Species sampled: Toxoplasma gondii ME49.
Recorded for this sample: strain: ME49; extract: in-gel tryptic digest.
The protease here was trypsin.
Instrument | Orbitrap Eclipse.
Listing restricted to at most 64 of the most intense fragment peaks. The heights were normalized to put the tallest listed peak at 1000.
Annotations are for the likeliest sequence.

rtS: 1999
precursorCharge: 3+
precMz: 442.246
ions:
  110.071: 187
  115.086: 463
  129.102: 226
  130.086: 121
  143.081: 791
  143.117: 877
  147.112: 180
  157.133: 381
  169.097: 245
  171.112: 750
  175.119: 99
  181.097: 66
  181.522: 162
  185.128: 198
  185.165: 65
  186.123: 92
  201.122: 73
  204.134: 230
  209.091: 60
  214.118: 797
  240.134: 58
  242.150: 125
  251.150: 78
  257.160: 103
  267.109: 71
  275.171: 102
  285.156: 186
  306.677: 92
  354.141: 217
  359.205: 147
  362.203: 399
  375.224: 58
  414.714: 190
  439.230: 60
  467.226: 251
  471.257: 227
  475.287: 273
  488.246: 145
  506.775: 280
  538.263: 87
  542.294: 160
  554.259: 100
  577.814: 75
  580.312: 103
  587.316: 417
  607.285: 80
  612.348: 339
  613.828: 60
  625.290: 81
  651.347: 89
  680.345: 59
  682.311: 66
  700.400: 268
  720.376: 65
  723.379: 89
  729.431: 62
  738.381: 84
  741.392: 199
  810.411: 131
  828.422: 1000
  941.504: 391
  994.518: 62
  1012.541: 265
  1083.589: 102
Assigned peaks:
- y8, 828.422
- a2, 143.117
- int AAA, 214.118
- int AA, 143.081
- b2, 171.112
- int AA-CO, 115.086
- y4, 362.203
- y9, 941.504
- int AL-CO, 157.133
- y6, 612.348
- y10++, 506.775
- y5, 475.287
- y10, 1012.541
- int LSEH, 467.226
- y2, 204.134
- y9++, 471.257
- y1-H2O, 129.102
- int SEH, 354.141
- y7, 741.392
- int AL, 185.128
- y8++, 414.714
- immonium H, 110.071
- int AAAA, 285.156
- y1, 147.112
- y11++, 542.294
- y8-H2O, 810.411
- b3, 242.150
- y1-NH3, 130.086
- y3-H2O, 257.160
- y11, 1083.589
- y3, 275.171
- y2-H2O, 186.123
- y6++, 306.677
- y7-H2O, 723.379
- int HL, 251.150
- y12++, 577.814
- int LS, 201.122
- int EH, 267.109
Candidates, best first:
- VAAAALSEHLSAGK: 99%
Modifications: none; Monoisotopic mass: 1323.7147 Da; Explained intensity: 79%; Backbone bonds with an ion: 12 of 13; Taxon: Toxoplasma gondii; Order not shown by the fragments: V1-A2